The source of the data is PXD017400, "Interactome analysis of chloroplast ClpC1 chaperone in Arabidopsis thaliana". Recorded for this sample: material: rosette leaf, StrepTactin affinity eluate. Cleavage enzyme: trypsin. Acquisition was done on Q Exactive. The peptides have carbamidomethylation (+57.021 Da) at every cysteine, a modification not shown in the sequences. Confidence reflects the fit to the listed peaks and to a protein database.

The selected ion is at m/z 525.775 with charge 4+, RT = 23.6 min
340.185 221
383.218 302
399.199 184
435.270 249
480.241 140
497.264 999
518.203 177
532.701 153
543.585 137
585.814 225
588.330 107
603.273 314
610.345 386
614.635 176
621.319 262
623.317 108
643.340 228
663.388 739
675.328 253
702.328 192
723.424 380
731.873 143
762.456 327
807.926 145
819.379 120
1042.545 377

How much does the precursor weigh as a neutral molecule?
2099.071 Da [(m/z − 1.00728) × 4].

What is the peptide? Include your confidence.
LKEDSEIDKDGFLINHAR - 0.99

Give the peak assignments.
383.218 y3, 497.264 y4, 610.345 y5, 723.424 y6, 1042.545 y9, 585.814 y10^2+, 643.340 y11^2+, 807.926 y14^2+, 702.328 b6, 480.241 y4-17, 399.199 b7-18^2+

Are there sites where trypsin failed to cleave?
2: after K2 and K9.

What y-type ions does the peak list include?
y3, y4, y5, y6, y9, y10, y11 and y14.

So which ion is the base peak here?
The peak at m/z 497.264 is y4: the last 4 residues (NHAR), charge 1+.